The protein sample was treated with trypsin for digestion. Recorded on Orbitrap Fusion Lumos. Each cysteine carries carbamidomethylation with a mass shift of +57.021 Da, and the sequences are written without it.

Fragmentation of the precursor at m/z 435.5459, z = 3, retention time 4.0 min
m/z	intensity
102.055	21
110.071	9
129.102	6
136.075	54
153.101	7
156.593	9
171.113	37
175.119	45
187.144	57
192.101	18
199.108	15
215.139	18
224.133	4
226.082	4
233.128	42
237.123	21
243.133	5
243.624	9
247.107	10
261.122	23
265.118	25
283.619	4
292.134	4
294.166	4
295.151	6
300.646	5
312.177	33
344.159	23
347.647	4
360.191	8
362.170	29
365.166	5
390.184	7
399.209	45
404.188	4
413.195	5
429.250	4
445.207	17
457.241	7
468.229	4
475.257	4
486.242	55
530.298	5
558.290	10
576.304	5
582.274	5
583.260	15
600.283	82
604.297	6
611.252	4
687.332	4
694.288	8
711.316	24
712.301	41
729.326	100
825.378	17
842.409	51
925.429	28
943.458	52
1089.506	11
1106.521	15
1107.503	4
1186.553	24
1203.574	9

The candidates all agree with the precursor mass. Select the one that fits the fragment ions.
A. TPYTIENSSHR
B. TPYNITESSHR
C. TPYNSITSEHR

Candidate A, TPYTIENSSHR.

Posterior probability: 99%
Interpreted peaks:
- y1, 175.119
- y2, 312.177
- y2++, 156.593
- y3, 399.209
- y4, 486.242
- y4++, 243.624
- y5, 600.283
- y5++, 300.646
- y6, 729.326
- y6++, 365.166
- y7, 842.409
- y8, 943.458
- y9, 1106.521
- y10, 1203.574
- b2, 199.108
- b3, 362.170
- b5, 576.304
- y2-H2O, 294.166
- y2-NH3, 295.151
- y4-H2O, 468.229
- y5-H2O, 582.274
- y5-NH3, 583.260
- y5-NH3++, 292.134
- y6-H2O, 711.316
- y6-NH3, 712.301
- y7-NH3, 825.378
- y7-NH3++, 413.195
- y10-NH3, 1186.553
- b3-H2O, 344.159
- b4-H2O, 445.207
- b5-H2O, 558.290
- b6-H2O, 687.332
- a2, 171.113
- int(TI-CO), 187.144
- int(TI), 215.139
- int(PY-CO), 233.128
- int(YT-CO), 237.123
- int(IE), 243.133
- int(YT-H2O), 247.107
- int(PY), 261.122
- int(YT), 265.118
- int(PYTI), 475.257
- int(PYTIE), 604.297
- immonium E, 102.055
- immonium H, 110.071
- immonium Y, 136.075